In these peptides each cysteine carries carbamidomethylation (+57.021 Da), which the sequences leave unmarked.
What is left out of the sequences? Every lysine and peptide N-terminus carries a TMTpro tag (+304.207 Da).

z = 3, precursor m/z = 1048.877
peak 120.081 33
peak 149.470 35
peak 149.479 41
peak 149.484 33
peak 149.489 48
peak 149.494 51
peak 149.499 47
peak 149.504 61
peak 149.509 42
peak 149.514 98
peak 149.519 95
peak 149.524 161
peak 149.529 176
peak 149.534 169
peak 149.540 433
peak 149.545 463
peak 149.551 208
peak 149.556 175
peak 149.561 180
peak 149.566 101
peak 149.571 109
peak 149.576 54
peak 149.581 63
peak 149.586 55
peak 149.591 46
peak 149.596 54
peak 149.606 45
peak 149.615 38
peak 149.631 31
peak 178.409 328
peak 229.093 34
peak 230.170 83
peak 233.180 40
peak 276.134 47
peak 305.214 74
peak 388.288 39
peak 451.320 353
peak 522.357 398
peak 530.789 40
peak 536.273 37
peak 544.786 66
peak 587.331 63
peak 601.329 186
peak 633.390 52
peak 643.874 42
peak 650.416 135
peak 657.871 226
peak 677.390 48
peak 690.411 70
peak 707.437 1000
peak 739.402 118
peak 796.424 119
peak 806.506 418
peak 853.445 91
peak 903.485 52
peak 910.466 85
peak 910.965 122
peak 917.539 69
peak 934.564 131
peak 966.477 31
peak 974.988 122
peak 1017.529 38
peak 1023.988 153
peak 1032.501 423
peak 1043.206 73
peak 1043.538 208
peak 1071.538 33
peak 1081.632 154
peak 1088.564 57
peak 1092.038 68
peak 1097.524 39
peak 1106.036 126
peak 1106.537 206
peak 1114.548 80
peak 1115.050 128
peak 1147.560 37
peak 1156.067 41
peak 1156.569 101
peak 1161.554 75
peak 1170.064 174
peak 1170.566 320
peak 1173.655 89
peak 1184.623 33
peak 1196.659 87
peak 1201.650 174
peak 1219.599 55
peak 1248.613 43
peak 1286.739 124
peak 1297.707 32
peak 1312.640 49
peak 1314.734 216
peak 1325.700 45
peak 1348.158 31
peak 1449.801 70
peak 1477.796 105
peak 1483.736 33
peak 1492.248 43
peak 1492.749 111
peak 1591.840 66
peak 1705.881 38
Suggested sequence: TS(+27.99)RPENAIIYNNNEDFQVGQAK
Confidence in the match: 60%
Other contenders: T(+27.99)SRPENAIIYNNNEDFQVGQAK (30%)
Too few site-determining ions to place the modification firmly.
Taxon: Homo sapiens
Peak annotations, taking the likeliest candidate: 120.081 -> imm. F, 229.093 -> int(NN), 276.134 -> int(FQ), 305.214 -> whole tag, 451.320 -> y1+, 522.357 -> y2+, 536.273 -> b7-NH3++, 544.786 -> b7++, 601.329 -> b8++, 633.390 -> y3-NH3+, 650.416 -> y3+, 657.871 -> b9++, 677.390 -> b3+, 690.411 -> y4-NH3+, 707.437 -> y4+, 739.402 -> b10++, 796.424 -> b11++, 806.506 -> y5+, 853.445 -> b12++, 903.485 -> b5+, 910.466 -> b13++, 910.965 -> b13++ M+1, 917.539 -> y6-NH3+, 934.564 -> y6+, 966.477 -> b14-NH3++, 974.988 -> b14++, 1017.529 -> b6+, 1023.988 -> b15-NH3++, 1032.501 -> b15++, 1043.206 -> parent-NH3+++, 1043.538 -> parent-NH3+++ M+1, 1071.538 -> b7-NH3+, 1081.632 -> y7+, 1088.564 -> b7+, 1097.524 -> b16-NH3++, 1106.036 -> b16++, 1106.537 -> b16++ M+1, 1161.554 -> b17-NH3++, 1170.064 -> b17++, 1170.566 -> b17++ M+1, 1173.655 -> a8+, 1184.623 -> b8-NH3+, 1196.659 -> y8+, 1201.650 -> b8+, 1219.599 -> b18++, 1286.739 -> a9+, 1297.707 -> b9-NH3+, 1314.734 -> b9+, 1325.700 -> y9+, 1449.801 -> a10+, 1477.796 -> b10+, 1591.840 -> b11+, 1705.881 -> b12+

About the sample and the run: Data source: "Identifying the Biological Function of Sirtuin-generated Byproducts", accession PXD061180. The sample was obtained from Homo sapiens. Recorded for this sample: strain: HCT116; material: cell lysate; extract: soluble fraction after 48-58 °C heat gradient; multiplexed treatments: water control, O-acetyl-ADP-ribose, ADP-ribose, nicotinamide, NAD, AMP (1 mM each). The peptides come from proteins digested with trypsin. Instrument: Orbitrap Fusion Lumos; fragmentation: HCD.